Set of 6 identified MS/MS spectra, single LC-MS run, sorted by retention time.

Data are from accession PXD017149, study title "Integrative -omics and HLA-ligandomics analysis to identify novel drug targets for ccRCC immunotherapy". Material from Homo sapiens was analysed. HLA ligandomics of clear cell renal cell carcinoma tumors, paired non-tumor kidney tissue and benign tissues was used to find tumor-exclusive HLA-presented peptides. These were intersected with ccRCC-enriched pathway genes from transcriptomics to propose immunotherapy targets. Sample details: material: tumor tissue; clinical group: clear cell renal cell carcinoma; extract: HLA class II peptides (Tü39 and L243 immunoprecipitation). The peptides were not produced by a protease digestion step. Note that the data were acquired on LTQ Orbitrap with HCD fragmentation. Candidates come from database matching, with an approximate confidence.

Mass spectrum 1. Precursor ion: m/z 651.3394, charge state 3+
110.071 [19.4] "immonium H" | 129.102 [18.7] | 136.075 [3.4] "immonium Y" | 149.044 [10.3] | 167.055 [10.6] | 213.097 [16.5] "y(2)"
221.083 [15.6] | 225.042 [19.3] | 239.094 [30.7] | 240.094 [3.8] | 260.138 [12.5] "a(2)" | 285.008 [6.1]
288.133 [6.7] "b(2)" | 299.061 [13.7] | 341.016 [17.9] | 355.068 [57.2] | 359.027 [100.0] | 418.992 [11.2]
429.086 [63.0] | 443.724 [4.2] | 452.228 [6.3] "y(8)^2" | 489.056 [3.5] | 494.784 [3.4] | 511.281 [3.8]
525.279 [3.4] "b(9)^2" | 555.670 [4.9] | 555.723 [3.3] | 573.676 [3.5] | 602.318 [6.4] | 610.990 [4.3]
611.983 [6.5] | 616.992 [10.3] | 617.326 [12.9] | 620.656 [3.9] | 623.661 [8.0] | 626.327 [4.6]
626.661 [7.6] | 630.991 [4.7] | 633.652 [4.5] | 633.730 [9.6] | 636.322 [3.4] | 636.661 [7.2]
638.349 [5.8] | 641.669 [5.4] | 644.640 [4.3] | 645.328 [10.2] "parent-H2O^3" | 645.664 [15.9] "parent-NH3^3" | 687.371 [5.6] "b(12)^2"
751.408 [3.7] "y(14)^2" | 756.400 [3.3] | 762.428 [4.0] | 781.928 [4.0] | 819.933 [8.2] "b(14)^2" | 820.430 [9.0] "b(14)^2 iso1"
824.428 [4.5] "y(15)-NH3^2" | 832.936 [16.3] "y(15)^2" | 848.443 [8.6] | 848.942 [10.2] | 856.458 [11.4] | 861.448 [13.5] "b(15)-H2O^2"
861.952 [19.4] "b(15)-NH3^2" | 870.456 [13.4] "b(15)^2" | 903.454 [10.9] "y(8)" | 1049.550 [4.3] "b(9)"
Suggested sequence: TWYKRGGSLPARHQTHG (prob. 90%)
Share of listed intensity explained: 27%
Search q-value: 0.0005
Neutral mass: 1950.996 Da
Order not shown by the fragments: T1-W2, K4-L9, P10-R12, H13-Q14, H16-G17

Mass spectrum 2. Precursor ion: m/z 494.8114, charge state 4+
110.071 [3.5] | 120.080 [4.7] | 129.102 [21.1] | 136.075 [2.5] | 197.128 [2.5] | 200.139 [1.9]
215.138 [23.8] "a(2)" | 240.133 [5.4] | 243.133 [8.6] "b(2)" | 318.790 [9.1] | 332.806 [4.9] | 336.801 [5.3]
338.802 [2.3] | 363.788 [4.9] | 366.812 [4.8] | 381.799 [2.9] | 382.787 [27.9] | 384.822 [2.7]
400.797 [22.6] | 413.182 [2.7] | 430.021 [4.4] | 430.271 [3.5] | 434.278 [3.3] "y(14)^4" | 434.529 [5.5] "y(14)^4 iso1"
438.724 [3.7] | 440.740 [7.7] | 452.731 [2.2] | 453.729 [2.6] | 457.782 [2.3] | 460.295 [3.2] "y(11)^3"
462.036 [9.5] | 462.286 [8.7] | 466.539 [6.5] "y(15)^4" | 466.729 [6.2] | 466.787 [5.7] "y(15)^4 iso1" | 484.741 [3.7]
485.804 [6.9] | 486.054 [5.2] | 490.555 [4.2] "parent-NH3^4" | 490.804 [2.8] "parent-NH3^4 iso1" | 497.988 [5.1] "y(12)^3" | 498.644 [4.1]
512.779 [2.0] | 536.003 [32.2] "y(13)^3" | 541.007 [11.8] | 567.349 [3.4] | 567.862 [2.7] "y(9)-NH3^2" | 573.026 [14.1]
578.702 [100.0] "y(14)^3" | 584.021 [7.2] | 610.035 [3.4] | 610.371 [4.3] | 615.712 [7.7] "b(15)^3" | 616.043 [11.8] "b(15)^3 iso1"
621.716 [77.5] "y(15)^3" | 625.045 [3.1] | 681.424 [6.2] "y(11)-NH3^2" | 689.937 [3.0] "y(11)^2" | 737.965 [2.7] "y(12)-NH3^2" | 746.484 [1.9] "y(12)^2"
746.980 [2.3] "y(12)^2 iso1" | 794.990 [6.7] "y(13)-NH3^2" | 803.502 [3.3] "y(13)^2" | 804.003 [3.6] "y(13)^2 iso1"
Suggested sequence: LEKNINIVRKRLNRPL (prob. 90%)
Share of listed intensity explained: 57%
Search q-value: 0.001
Neutral mass: 1975.216 Da
Order not shown by the fragments: N6-P15

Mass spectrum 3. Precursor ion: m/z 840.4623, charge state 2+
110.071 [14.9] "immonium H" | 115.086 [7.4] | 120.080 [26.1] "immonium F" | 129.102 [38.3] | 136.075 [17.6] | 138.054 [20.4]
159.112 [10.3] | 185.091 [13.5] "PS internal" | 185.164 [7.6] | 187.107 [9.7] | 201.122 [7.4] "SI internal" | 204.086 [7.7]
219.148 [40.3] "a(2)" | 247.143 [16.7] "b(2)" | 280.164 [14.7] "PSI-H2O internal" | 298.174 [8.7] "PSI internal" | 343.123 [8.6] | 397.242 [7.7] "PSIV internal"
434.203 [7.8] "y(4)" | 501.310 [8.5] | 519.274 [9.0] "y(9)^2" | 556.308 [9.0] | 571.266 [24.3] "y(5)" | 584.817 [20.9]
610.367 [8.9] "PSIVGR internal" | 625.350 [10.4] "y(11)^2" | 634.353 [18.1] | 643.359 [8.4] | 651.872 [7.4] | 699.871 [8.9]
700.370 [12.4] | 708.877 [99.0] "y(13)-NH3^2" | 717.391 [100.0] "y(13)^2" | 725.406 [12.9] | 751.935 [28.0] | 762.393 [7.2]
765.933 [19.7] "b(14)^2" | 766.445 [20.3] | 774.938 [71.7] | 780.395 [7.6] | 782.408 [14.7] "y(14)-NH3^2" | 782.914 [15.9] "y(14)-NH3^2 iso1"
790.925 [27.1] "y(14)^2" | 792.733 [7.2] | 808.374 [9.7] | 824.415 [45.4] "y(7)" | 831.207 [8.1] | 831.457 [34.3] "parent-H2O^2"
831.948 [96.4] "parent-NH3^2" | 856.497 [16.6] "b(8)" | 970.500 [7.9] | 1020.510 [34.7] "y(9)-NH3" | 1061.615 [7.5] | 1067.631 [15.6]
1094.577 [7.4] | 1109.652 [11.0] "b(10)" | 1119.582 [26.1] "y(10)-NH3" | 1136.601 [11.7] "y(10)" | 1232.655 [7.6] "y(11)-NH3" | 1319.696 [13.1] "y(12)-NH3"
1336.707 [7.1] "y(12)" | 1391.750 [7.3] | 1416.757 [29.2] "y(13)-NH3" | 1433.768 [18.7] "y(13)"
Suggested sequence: VFPSIVGRPRHQGVM (prob. 99%)
Share of listed intensity explained: 66%
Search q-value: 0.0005
Neutral mass: 1678.910 Da
Order not shown by the fragments: G7-R8, P9-R10, Q12-V14

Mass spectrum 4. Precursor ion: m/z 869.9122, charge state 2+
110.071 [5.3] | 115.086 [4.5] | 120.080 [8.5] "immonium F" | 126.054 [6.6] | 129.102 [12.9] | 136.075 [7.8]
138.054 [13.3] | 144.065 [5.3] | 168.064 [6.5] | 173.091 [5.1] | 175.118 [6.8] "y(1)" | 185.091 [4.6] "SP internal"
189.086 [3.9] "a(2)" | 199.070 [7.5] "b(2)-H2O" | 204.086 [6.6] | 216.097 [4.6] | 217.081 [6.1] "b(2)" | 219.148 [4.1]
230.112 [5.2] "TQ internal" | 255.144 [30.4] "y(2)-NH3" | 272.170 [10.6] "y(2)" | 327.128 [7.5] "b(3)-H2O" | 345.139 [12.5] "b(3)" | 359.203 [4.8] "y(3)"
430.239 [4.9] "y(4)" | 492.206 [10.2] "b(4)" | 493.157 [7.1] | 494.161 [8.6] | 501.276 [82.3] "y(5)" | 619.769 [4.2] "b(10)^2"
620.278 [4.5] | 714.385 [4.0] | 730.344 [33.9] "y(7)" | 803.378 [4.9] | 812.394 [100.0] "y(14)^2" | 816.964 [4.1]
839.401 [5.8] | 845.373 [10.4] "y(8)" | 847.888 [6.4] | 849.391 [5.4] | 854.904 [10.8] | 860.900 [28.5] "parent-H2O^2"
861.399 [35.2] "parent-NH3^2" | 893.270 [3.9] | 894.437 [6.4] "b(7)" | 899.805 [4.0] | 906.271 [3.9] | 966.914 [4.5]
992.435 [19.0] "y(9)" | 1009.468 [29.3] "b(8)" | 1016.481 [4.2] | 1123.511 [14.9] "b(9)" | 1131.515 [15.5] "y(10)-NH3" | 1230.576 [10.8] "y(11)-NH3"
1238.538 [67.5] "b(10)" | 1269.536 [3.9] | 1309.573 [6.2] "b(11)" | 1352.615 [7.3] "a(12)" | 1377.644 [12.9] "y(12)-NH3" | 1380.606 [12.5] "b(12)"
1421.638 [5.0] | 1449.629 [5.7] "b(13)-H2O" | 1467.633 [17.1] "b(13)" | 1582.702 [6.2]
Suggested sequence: DTQFVRFDNDAASPR (prob. 99%)
Share of listed intensity explained: 78%
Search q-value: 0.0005
Neutral mass: 1737.810 Da
Order not shown by the fragments: V5-R6

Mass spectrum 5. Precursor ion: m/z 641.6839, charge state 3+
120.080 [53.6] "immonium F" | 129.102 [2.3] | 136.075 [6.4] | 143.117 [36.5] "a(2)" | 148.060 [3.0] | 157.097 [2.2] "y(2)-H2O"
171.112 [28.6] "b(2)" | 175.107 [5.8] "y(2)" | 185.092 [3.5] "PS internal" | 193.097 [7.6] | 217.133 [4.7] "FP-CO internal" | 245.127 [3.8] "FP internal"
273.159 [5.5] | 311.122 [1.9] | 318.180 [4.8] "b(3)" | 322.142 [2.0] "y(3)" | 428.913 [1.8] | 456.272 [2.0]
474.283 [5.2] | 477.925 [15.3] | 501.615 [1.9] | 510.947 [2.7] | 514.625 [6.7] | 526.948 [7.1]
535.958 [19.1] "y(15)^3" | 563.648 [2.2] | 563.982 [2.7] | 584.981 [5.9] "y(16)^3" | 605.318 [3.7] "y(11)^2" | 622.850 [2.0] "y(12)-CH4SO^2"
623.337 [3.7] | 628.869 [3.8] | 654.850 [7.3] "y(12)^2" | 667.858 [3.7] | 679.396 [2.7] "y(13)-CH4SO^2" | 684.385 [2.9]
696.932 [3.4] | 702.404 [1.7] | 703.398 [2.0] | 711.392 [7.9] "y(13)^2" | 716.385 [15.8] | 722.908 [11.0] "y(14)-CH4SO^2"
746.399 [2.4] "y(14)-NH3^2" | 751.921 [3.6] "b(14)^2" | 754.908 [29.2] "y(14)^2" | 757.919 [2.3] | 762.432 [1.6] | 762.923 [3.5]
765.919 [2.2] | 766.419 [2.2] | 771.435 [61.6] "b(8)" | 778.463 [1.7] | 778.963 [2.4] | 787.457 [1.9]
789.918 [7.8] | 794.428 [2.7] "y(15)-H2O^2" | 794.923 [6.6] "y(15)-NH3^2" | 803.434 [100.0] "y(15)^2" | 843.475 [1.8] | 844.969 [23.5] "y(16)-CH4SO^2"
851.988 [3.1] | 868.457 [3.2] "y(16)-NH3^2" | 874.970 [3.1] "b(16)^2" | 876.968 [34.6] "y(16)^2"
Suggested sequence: AVFPSIVGRPRHQGVM[+15.9949]VG (prob. 99%)
Share of listed intensity explained: 77%
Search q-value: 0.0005
Neutral mass: 1922.030 Da
Order not shown by the fragments: A1-V2, R9-G14, V17-G18

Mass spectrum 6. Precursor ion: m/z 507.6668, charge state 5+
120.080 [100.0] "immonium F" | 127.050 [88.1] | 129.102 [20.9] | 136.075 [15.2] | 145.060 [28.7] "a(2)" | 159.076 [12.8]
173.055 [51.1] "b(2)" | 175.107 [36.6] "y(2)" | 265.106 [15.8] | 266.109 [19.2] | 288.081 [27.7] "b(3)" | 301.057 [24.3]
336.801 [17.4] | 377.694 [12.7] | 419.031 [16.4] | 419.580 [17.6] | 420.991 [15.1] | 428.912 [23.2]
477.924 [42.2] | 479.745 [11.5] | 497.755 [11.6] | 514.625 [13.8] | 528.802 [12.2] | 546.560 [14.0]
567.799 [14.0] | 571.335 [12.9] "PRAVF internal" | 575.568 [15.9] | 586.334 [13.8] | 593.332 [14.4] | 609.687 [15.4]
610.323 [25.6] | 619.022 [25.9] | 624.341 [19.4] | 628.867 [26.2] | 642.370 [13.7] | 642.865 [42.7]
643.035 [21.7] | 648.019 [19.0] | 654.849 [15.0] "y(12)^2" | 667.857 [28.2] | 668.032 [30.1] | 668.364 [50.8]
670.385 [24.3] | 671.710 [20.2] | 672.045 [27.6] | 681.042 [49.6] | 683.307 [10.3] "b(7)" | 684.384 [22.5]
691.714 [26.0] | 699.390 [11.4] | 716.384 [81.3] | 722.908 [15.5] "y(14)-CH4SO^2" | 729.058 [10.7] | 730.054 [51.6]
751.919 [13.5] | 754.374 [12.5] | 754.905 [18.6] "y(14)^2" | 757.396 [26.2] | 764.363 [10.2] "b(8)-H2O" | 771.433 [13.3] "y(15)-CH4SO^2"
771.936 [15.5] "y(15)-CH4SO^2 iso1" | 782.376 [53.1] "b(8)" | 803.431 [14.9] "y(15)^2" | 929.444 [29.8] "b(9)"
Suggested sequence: GDDAPRAVFPSIVGRPRHQGVM[+15.9949]VG (prob. 90%)
Share of listed intensity explained: 28%
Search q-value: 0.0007
Neutral mass: 2533.298 Da
Order not shown by the fragments: G1-D2, A4-A7, S11-I12, V13-M22, V23-G24